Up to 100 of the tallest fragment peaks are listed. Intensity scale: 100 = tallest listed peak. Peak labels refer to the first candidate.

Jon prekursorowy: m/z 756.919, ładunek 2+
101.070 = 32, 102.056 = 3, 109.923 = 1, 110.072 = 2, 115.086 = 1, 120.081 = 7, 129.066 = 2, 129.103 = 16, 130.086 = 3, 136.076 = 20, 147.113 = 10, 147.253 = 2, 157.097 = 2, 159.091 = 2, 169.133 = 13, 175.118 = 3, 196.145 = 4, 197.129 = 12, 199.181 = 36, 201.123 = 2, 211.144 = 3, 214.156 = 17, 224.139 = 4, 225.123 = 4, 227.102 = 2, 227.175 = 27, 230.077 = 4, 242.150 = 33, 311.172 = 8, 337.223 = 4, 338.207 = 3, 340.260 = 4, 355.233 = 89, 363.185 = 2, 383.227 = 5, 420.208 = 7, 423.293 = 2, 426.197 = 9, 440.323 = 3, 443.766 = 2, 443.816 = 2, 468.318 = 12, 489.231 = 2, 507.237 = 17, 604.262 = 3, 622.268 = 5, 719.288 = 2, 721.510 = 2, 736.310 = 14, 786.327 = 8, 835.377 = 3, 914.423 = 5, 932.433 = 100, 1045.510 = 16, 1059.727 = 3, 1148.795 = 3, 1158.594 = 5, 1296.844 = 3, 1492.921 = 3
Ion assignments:
mz,ion
147.11,y1
363.19,y3
420.21,y4
507.24,y5
622.27,y6
736.31,y7
835.38,y8
932.43,y9
1045.51,y10
1158.59,y11
227.18,b2
355.23,b3
468.32,b4
129.10,y1-H2O
130.09,y1-NH3
489.23,y5-H2O
604.26,y6-H2O
719.29,y7-NH3
914.42,y9-H2O
337.22,b3-H2O
338.21,b3-NH3
199.18,a2
440.32,a4
169.13,int. PV-CO
197.13,int. PV
211.14,int. LP
214.16,int. IQ-CO
230.08,int. ND
242.15,int. IQ
311.17,int. PVN
423.29,int. LLPV
426.20,int. PVND
101.07,immonium Q
Best candidate: IIQLLPVNDSGTDK
Confidence: secure, 99%
Modifications: none
Molecular formula: C66H113N17O23
Calculated mass: 1511.8195 Da
Source protein: 4-alpha-glucanotransferase (FUT82_07830, A0A0B7GU09)
Location: 48-61
Neutral mass: 1511.823 Da
Stretches of unproven order: T12-D13

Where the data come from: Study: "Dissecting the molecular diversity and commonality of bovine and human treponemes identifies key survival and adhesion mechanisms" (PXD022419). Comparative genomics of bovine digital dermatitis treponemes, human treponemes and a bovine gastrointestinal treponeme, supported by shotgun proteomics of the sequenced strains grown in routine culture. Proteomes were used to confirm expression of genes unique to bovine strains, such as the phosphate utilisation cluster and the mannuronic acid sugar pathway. Sample details: material: cell pellet. Protease for the digest: trypsin. Source instrument: Q Exactive.